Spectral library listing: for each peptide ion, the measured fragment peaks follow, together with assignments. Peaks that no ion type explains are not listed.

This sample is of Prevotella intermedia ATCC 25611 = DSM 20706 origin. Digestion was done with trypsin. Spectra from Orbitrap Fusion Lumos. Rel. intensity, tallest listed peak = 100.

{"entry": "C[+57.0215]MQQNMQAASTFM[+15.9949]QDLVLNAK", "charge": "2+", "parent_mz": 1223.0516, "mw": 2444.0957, "ions": [[129.1021, 43, "y1-H2O"], [147.1129, 44, "y1"], [200.1395, 94, "y2-H2O"], [264.0834, 29, "a2"], [292.0787, 33, "b2"], [332.1932, 37, "y3"], [420.1380, 56, "b3"], [445.2778, 100, "y4"], [544.3470, 55, "y5"], [548.1967, 34, "b4"], [645.2128, 33, "b5-NH3"], [662.2405, 25, "b5"], [793.2814, 23, "b6"], [1318.7041, 37, "y12-CH4SO"], [1382.7067, 34, "y12"], [1453.7477, 30, "y13"], [1524.7700, 29, "y14"]]}
How sure: 99%

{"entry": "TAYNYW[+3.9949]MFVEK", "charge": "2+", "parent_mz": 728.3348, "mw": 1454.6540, "ions": [[120.0807, 4, "immonium F"], [129.1022, 7, "y1-H2O"], [130.0862, 4, "y1-NH3"], [136.0757, 100, "immonium Y"], [145.0972, 60, "a2"], [147.1129, 13, "y1"], [173.0921, 41, "b2"], [207.1131, 8, "internal-AY-CO"], [229.1183, 3, "internal-VE"], [235.1080, 3, "internal-AY"], [247.1444, 4, "internal-FV"], [250.1189, 10, "internal-YN-CO"], [258.1451, 12, "y2-H2O"], [276.1558, 16, "y2"], [278.1139, 34, "internal-YN"], [318.1447, 3, "b3-H2O"], [322.1222, 4, "internal-W[+3.9949]M"], [336.1561, 8, "b3"], [349.1511, 4, "internal-AYN"], [354.1452, 8, "internal-YW[+3.9949]"], [375.2245, 17, "y3"], [376.1868, 3, "internal-FVE"], [378.1850, 2, "internal-MFV"], [433.1726, 2, "b4-NH3"], [441.1777, 6, "internal-YNY"], [450.1991, 4, "b4"], [468.1886, 9, "internal-NYW[+3.9949]"], [485.1858, 3, "internal-YW[+3.9949]M"], [522.2931, 29, "y4"], [599.2295, 6, "internal-NYW[+3.9949]M"], [613.2618, 3, "b5"], [631.2521, 2, "internal-YNYW[+3.9949]"], [632.2562, 3, "internal-YW[+3.9949]MF"], [653.3336, 27, "y5"], [826.3821, 10, "y6-NH3"], [843.4077, 33, "y6"], [988.4592, 2, "y7-H2O"], [1006.4707, 41, "y7"], [1103.4878, 7, "y8-NH3"], [1120.5133, 38, "y8"], [1266.5502, 6, "y9-NH3"], [1283.5757, 23, "y9"], [1354.6108, 3, "y10"]]}
How sure: 90%

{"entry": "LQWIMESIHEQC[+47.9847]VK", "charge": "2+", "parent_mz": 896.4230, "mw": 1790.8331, "ions": [[129.1019, 15, "y1-H2O"], [130.0860, 45, "y1-NH3"], [147.1126, 100, "y1"], [159.0917, 14, "immonium W"], [225.1234, 18, "b2-NH3"], [242.1499, 99, "b2"], [246.1812, 25, "y2"], [272.1758, 23, "internal-WI-CO"], [300.1709, 10, "internal-WI"], [315.1451, 6, "internal-QW"], [395.1673, 7, "internal-HEQ"], [397.1752, 7, "y3"], [411.2032, 7, "b3-NH3"], [428.2296, 44, "b3"], [541.3143, 7, "b4"], [546.1633, 9, "internal-HEQC[+47.9847]"], [791.3369, 28, "y6"], [870.4107, 9, "b7-H2O"], [991.4522, 8, "y8"], [1138.5624, 6, "b9"], [1251.5334, 9, "y10"], [1252.5333, 10, "y10 iso1"], [1267.6163, 10, "b10"], [1395.6714, 13, "b11"], [1396.6752, 14, "b11 iso1"]]}
How sure: 90%

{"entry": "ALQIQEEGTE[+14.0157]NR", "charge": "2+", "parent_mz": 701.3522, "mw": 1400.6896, "ions": [[101.0706, 38, "immonium Q"], [157.1333, 29, "a2"], [175.1187, 8, "y1"], [185.1283, 29, "b2"], [214.1548, 10, "internal-LQ-CO"], [242.1498, 17, "internal-LQ"], [258.1088, 5, "internal-QE"], [272.1360, 2, "y2-NH3"], [285.1916, 3, "a3"], [289.1621, 6, "y2"], [295.1769, 2, "b3-H2O"], [313.1871, 70, "b3"], [353.1822, 10, "internal-IQE-H2O"], [371.1926, 2, "internal-IQE"], [387.1502, 2, "internal-QEE"], [398.2773, 3, "a4"], [426.2715, 8, "b4"], [432.2198, 7, "y3"], [479.7153, 7, "y8-H2O^2+"], [488.7233, 2, "y8^2+"], [533.2679, 6, "y4"], [572.2755, 2, "y5-H2O"], [573.2641, 2, "y5-NH3"], [590.2896, 40, "y5"], [600.2863, 18, "y10-H2O^2+"], [719.3323, 35, "y6"], [830.3641, 7, "y7-H2O"], [848.3746, 60, "y7"], [958.4216, 18, "y8-H2O"], [959.4095, 24, "y8-NH3"], [976.4327, 100, "y8"], [1071.5045, 4, "y9-H2O"], [1089.5168, 85, "y9"], [1200.5481, 12, "y10-NH3"], [1217.5753, 16, "y10"]]}
How sure: 90%